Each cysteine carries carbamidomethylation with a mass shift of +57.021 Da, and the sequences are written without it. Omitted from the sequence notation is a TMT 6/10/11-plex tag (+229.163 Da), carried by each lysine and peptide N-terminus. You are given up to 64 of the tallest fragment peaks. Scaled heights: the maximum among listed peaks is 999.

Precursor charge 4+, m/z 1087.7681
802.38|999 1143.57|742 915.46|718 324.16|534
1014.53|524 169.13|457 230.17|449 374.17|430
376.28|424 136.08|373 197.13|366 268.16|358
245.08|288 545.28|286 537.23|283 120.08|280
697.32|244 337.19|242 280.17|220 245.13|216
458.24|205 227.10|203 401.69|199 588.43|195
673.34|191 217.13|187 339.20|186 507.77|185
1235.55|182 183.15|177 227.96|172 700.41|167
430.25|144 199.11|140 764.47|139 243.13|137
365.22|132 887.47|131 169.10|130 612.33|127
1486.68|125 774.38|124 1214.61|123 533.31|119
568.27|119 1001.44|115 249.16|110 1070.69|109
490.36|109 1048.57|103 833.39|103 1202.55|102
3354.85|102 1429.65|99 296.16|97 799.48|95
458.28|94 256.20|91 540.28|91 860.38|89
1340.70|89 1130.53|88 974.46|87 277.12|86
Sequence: AEDQELVEPVAAFGPMNDEEKEPEPPEPFEYIED, probable, 90%
Mods: only the fixed ones
Calculated mass: 4347.0346 Da
Mass error: +2.0 ppm
Cleavages seen: 8 of 33
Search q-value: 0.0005
Protein match: 26S proteasome non-ATPase regulatory subunit 1 (Rpn2, Q9V3P6)
Protein's organism: Drosophila melanogaster
Fragment ions:
y10 1235.55
b2 430.25
b3 545.28
b4 673.34
b5 802.38
b6 915.46
b7 1014.53
b8 1143.57
y2-18 245.08
a5 774.38
a6 887.47
PVA internal 268.16
PEP internal 324.16
PVAA internal 339.20
EPF internal 374.17
PFEY internal 537.23
PPEPF internal 568.27
PPEPFE internal 697.32
immonium F 120.08
immonium Y 136.08
whole tag 230.17

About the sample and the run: Origin (species): Drosophila melanogaster. Conditions of this sample: material: embryos; time: 18-24 h after egg laying; extract: anti-HA immunoprecipitation; mixed conditions: BRWD3-HA IP and Oregon-R control IP, 3 replicates each. Cleavage enzyme: trypsin. How were the spectra acquired? On Orbitrap Fusion, using HCD.